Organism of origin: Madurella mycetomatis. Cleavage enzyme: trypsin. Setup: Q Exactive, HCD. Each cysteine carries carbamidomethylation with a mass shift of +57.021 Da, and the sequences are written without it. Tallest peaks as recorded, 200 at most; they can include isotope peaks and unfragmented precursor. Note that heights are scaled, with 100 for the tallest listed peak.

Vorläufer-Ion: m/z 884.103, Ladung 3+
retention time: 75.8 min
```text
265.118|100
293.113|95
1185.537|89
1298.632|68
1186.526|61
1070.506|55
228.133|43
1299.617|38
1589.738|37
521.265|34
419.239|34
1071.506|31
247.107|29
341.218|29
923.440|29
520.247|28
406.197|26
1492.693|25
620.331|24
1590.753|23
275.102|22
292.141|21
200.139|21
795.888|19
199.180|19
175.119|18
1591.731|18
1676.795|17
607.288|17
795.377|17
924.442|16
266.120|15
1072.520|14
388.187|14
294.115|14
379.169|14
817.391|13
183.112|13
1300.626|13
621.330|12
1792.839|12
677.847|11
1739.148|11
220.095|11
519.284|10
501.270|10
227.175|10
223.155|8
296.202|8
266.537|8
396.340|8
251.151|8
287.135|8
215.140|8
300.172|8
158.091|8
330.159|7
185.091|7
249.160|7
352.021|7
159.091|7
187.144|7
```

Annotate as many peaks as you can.
175.119 y1, 521.265 y5, 620.331 y6, 923.440 y9, 1070.506 y10, 1185.537 y11, 1298.632 y12, 1492.693 y14, 1589.738 y15, 795.377 y15++, 1676.795 y16, 293.113 b2, 406.197 b3, 519.284 b4, 158.091 y1-NH3, 275.102 b2-H2O, 388.187 b3-H2O, 501.270 b4-H2O, 265.118 a2, 185.091 int. SP, 199.180 int. LI-CO, 200.139 int. IN-CO, 223.155 int. HI-CO, 227.175 int. LI, 228.133 int. IN, 251.151 int. HI, 292.141 int. PGH, 341.218 int. LIN, 379.169 int. SPGH, 520.247 int. PGHID, 266.120 a2 13C, 294.115 b2 13C, 621.330 y6 13C, 924.442 y9 13C, 1071.506 y10 13C, 1590.753 y15 13C

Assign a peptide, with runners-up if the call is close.
EYLINLIDSPGHIDFSSEVSTASR [0.99]